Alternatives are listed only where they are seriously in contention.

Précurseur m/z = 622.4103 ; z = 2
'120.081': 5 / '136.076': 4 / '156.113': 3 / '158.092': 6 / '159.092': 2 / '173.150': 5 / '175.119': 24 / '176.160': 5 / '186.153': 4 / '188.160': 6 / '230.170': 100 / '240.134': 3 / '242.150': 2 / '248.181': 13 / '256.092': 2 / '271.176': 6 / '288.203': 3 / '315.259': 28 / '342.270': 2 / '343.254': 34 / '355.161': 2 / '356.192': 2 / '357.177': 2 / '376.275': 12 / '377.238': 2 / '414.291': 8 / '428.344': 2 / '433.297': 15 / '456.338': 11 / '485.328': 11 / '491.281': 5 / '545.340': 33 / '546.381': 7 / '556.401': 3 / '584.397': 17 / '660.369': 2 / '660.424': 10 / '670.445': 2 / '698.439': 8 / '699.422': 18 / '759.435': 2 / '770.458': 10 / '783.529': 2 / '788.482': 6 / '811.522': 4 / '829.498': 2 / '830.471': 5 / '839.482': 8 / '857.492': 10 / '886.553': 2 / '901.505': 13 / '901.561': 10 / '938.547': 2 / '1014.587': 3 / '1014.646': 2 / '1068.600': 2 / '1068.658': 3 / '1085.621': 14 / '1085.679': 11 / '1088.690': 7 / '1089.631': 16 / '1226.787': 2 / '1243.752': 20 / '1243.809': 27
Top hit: (tmt)-ILQNLGK(tmt)
Probability correct: 50%
Close rivals: (tmt)-LLQNIGK(tmt), 50%
The sequence fits with Ile and with Leu.
Neutral mass: 1242.806 Da
Fragment assignments, taking the likeliest candidate: 230.170 -> tag ion | 343.254 -> b1 | 315.259 -> a1 | 1243.809 -> precursor | 584.397 -> b3 | 433.297 -> y2 | 376.275 -> y1 | 456.338 -> b2 | 660.424 -> y4 | 901.561 -> y6 | 698.439 -> b4 | 546.381 -> y3 | 788.482 -> y5 | 811.522 -> b5 | 556.401 -> a3 | 356.192 -> int(LQN) | 783.529 -> a5 | 670.445 -> a4 | 428.344 -> a2

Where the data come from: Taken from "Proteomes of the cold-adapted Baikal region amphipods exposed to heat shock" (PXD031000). Sample conditions: organism: Eulimnogammarus cyaneus; material: whole body; mixed conditions: heat shock (24.6 °C, 24 h), control 6 °C before and after exposition, pooled reference. Protease: trypsin. The peptides were measured on Q Exactive. Where isotope peaks gave a fragment's charge, it was converted to its singly charged m/z.